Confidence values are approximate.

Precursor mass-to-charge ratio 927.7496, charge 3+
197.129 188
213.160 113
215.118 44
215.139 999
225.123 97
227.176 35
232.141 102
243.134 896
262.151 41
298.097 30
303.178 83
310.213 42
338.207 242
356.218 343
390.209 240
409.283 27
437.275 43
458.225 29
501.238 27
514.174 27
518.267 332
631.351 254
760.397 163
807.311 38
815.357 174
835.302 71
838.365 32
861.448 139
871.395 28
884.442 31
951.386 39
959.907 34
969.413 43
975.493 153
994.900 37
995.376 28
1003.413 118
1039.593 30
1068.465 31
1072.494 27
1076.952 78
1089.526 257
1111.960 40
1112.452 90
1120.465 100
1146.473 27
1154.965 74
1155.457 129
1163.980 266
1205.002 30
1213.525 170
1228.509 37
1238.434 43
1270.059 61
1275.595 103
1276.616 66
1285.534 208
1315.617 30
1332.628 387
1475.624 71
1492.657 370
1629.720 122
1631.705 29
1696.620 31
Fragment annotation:
internal-IV	213.160
a2	215.139
b2-H2O	225.123
internal-II	227.176
y2	232.141
b2	243.134
internal-HC(+57.02)	298.097
y3	303.178
b3-H2O	338.207
b3	356.218
y4	390.209
b4-H2O	437.275
internal-NTEI	458.225
y5-NH3	501.238
internal-SC(+57.02)EH	514.174
y5	518.267
y6	631.351
y7	760.397
y14++	815.357
y8	861.448
y16-NH3++	951.386
y16++	959.907
y9	975.493
y17-NH3++	994.900
y17++	1003.413
y10-NH3	1072.494
y18++	1076.952
y10	1089.526
y19-NH3++	1111.960
y19-NH3++ isotope	1112.452
y19++	1120.465
y20-H2O++	1154.965
y20-NH3++	1155.457
y20++	1163.980
y21-NH3++	1205.002
y21++	1213.525
y22++	1270.059
y11	1275.595
y12-NH3	1315.617
y12	1332.628
y13-NH3	1475.624
y13	1492.657
y14	1629.720
ID: EIIVSSFSC(+57.02)EHC(+57.02)GWNNTEIQSAGR
Certainty: 99%
Error: -0.5 ppm
Explained intensity: 87%
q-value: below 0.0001
Source protein: Zinc finger protein ZPR1 (ZPR1, O75312)
Observed mass: 2780.227 Da
Residues whose order the peaks leave open: E1-I2, C9-E10, G23-R24

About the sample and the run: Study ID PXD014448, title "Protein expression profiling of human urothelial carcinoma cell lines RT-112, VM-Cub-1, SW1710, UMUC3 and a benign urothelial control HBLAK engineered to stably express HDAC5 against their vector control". The sample under study is from Homo sapiens. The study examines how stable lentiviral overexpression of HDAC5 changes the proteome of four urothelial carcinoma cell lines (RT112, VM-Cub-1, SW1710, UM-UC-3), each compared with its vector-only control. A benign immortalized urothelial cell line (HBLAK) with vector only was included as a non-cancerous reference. Experimental condition: strain: UM-UC-3; material: cultured cells; genotype: HDAC5 overexpression (lentiviral); health: urothelial carcinoma; medium: DMEM GlutaMAX with 10% fetal calf serum. Proteolysis: trypsin. Instrument: Q Exactive, HCD.